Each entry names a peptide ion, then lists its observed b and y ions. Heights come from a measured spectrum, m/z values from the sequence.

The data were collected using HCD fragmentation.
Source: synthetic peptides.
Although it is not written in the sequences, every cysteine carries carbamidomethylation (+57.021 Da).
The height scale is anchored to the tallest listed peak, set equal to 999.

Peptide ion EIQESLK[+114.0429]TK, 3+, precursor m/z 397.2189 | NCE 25
147.113	140	y1
243.134	50	b2
245.653	60	y3++
248.160	659	y2
302.195	80	y4++
345.711	130	y5++
371.193	60	b3
410.232	30	y6++
474.261	90	y7++
490.298	999	y3
500.235	50	b4
587.267	40	b5
603.382	230	y4
690.414	250	y5
700.351	10	b6
819.457	40	y6

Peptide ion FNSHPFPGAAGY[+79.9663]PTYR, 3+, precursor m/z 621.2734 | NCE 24
175.119	40	y1
262.119	20	b2
268.645	240	y4++
338.182	10	y2
365.669	20	b6++
390.160	30	y5++
418.671	619	y6++
439.230	40	y3
442.706	70	b8++
454.189	609	y7++
478.225	370	b9++
486.210	90	b4
489.708	80	y8++
513.743	190	b10++
536.283	999	y4
542.254	110	b11++
566.745	350	y10++
583.262	60	b5
663.769	200	b12++
688.805	40	y12++
730.331	250	b6
779.312	200	y5
800.851	200	y14++
836.334	829	y6
857.872	40	y15++
884.405	200	b8
907.371	320	y7
955.442	549	b9
978.408	50	y8
1026.479	350	b10
1035.430	90	y9
1083.501	130	b11
1132.482	30	y10
1326.530	60	b12

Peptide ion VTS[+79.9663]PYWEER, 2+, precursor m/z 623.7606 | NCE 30
175.119	100	y1
201.123	210	b2
304.162	190	y2
368.122	130	b3
391.677	30	y5++
433.204	210	y3
440.203	340	y6++
523.703	20	y7++
574.226	70	y8++
619.283	919	y4
782.347	300	y5
879.400	999	y6
1046.398	180	y7
1147.446	70	y8

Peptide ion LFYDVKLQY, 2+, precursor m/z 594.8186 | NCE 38
182.081	410	y1
261.160	999	b2
310.140	310	y2
423.224	150	y3
424.223	60	b3
539.250	130	b4
551.319	849	y4
638.318	40	b5
650.387	470	y5
765.414	380	y6
766.413	350	b6
879.497	50	b7
928.477	250	y7
1075.546	20	y8

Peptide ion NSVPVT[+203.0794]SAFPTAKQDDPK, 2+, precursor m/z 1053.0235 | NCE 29
202.082	90	b2
244.166	689	y2
301.151	180	b3
398.203	10	b4
801.399	999	b6
902.952	110	y15++
999.511	250	y9
1146.579	110	y10
1217.616	50	y11
1304.637	70	b11
1804.896	20	y15
1861.881	20	b16

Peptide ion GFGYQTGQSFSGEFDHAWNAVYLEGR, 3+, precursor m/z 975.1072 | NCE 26
205.097	80	b2
232.140	70	y2
262.119	170	b3
361.183	30	y3
425.182	90	b4
474.267	40	y4
553.241	80	b5
637.330	130	y5
654.288	50	b6
658.331	50	y11++
711.310	20	b7
736.399	50	y6
789.378	40	y13++
807.436	60	y7
839.368	30	b8
853.900	30	y14++
882.410	170	y15++
921.479	110	y8
925.926	260	y16++
999.461	200	y17++
1042.977	529	y18++
1107.006	140	y19++
1107.558	210	y9
1135.517	749	y20++
1178.595	120	y10
1186.041	999	y21++
1250.070	270	y22++
1315.654	60	y11
1331.601	40	y23++
1360.112	90	y24++
1430.681	20	y12
1577.750	30	y13

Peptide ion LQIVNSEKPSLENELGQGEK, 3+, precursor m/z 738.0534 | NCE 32
147.113	40	y1
242.150	999	b2
276.155	10	y2
333.177	100	y3
355.234	200	b3
454.302	30	b4
461.235	20	y4
518.257	170	y5
631.341	100	y6
650.823	50	y12++
714.870	90	y13++
760.384	40	y7
779.391	20	y14++
822.907	70	y15++
874.427	80	y8
879.929	190	y16++
929.463	220	y17++
986.005	280	y18++
1003.469	60	y9
1050.034	10	y19++
1116.553	20	y10
1203.585	30	y11
1300.638	360	y12
1428.733	30	y13

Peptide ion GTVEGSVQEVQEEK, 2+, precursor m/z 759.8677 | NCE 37
147.113	339	y1
159.076	415	b2
258.145	547	b3
276.155	471	y2
387.187	622	b4
405.198	415	y3
444.209	151	b5
533.257	961	y4
632.325	961	y5
761.368	716	y6
889.426	622	y7
988.495	434	y8
1075.527	302	y9
1114.537	132	b11
1132.548	999	y10
1243.580	226	b12
1261.591	452	y11
1360.659	75	y12

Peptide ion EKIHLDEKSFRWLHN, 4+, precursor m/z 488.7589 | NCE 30
133.061	533	y1
270.120	133	y2
363.196	33	y5++
406.212	300	y9+++
480.246	999	y7++
482.249	233	y11+++
508.288	100	b4
527.936	533	y12+++
544.293	166	y8++
565.630	300	y13+++
569.283	33	y4
607.325	166	b14+++
608.329	100	y14+++
608.815	233	y9++
666.328	366	y10++
722.870	233	y11++
725.384	67	y5
736.399	67	b6
791.400	67	y12++

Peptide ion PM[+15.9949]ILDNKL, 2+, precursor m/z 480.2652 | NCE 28
132.102	999	y1
245.095	350	b2
260.197	363	y2
358.180	467	b3
374.240	545	y3
414.718	402	b7++
471.264	623	b4
489.267	350	y4
586.291	571	b5
602.351	584	y5
700.333	246	b6
828.428	285	b7

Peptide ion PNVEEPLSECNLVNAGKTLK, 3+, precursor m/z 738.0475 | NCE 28
147.113	122	y1
212.103	632	b2
260.197	61	y2
311.171	285	b3
361.245	102	y3
415.758	41	y8++
440.214	143	b4
546.361	122	y5
569.257	408	b5
609.337	102	y11++
617.398	122	y6
666.309	41	b6
673.858	41	y12++
717.375	163	y13++
731.441	469	y7
773.917	41	y14++
779.393	184	b7
822.443	999	y15++
830.509	367	y8
866.425	82	b8
886.964	204	y16++
943.594	82	y9
976.973	41	b18++
995.468	61	b9
1057.636	184	y10
1058.041	184	y19++
1155.499	41	b10
1217.667	82	y11
1269.542	102	b11
1346.710	41	y12
1382.626	41	b12
1433.742	102	y13
1643.879	61	y15

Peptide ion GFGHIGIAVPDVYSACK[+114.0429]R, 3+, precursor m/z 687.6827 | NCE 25
175.119	30	y1
289.147	10	y3++
368.182	60	y5++
377.206	30	b8++
399.178	50	b4
417.257	30	y2
426.740	60	b9++
449.714	180	y6++
499.248	60	y7++
512.262	90	b5
532.780	120	b11++
569.283	30	b6
577.287	190	y3
582.314	120	b12++
605.288	969	y9++
648.325	250	y4
654.822	50	y10++
663.846	40	b13++
682.367	120	b7
707.362	30	b14++
735.357	649	y5
742.880	10	b15++
753.404	420	b8
775.393	40	y13++
831.935	20	y14++
852.473	999	b9
898.420	569	y6
997.488	100	y7
1064.552	230	b11
1112.515	100	y8
1163.621	200	b12
1209.568	370	y9
1326.684	20	b13